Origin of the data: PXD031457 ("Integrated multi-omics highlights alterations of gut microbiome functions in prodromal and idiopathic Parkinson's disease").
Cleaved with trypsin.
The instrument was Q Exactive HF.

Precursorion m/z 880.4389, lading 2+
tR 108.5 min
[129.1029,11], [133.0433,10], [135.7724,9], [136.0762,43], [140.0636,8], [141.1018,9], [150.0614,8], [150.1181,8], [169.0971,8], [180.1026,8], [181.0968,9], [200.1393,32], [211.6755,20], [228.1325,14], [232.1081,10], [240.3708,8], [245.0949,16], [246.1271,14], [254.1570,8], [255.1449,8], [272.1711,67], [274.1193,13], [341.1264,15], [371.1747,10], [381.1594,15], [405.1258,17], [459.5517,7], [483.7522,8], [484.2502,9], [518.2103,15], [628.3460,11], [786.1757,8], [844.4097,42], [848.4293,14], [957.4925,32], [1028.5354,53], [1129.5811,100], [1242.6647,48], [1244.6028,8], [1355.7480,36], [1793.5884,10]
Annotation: 272.1711 [y2] | 628.3460 [y5] | 844.4097 [y7] | 957.4925 [y8] | 1028.5354 [y9] | 1129.5811 [y10] | 1242.6647 [y11] | 1355.7480 [y12] | 245.0949 [b2] | 405.1258 [b3] | 518.2103 [b4] | 255.1449 [y2-17] | 181.0968 [b2-64] | 341.1264 [b3-64] | 200.1393 [internal LN-28] | 228.1325 [internal LN] | 246.1271 [internal C[Carbamidomethyl]L-28] | 274.1193 [internal C[Carbamidomethyl]L] | 371.1747 [internal PC[Carbamidomethyl]L] | 133.0433 [imm C(cam)]
First choice: M[Oxidation]PC[Carbamidomethyl]LITALSELNEPR
Match confidence: 99%
Also possible: nothing close
Monoisotopic mass: 1758.8644 Da; Bonds covered: 9 of 14; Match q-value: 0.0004